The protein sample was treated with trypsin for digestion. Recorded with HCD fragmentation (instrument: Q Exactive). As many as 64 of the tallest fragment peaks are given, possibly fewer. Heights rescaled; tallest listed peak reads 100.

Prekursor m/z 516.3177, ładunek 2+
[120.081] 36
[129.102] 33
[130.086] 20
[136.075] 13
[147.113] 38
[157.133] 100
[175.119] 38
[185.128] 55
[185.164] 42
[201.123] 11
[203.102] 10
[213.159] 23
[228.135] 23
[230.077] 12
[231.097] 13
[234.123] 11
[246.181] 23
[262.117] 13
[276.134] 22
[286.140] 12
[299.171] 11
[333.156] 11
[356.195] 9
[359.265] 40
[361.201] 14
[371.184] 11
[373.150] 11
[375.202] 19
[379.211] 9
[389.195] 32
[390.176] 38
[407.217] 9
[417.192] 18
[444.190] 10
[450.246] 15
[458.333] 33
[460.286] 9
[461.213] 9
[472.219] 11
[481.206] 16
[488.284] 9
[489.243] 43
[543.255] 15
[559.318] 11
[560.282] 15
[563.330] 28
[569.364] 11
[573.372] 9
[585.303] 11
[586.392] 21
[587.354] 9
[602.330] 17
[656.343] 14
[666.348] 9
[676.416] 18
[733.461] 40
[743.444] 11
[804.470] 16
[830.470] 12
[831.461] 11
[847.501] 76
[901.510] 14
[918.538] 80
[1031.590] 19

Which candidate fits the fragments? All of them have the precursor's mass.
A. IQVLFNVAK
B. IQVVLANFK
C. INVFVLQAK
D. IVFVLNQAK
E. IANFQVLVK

The answer is E, IANFQVLVK. Matches among the b and y ions: 2 for A, 2 for B, 3 for C, 3 for D and 10 for E.

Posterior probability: 99%
Interpreted peaks: 120.081 = immonium F; 129.102 = y1-H2O; 130.086 = y1-NH3; 147.113 = y1; 157.133 = a2; 185.128 = b2; 185.164 = VL-CO internal; 213.159 = VL internal; 228.135 = QV internal; 234.123 = NF-CO internal; 246.181 = y2; 262.117 = NF internal; 276.134 = FQ internal; 299.171 = b3; 333.156 = ANF internal; 359.265 = y3; 375.202 = FQV internal; 390.176 = NFQ internal; 458.333 = y4; 461.213 = ANFQ internal; 488.284 = FQVL internal; 489.243 = NFQV internal; 569.364 = y5-NH3; 586.392 = y5; 656.343 = b6-NH3; 733.461 = y6; 830.470 = y7-NH3; 847.501 = y7; 901.510 = y8-NH3; 918.538 = y8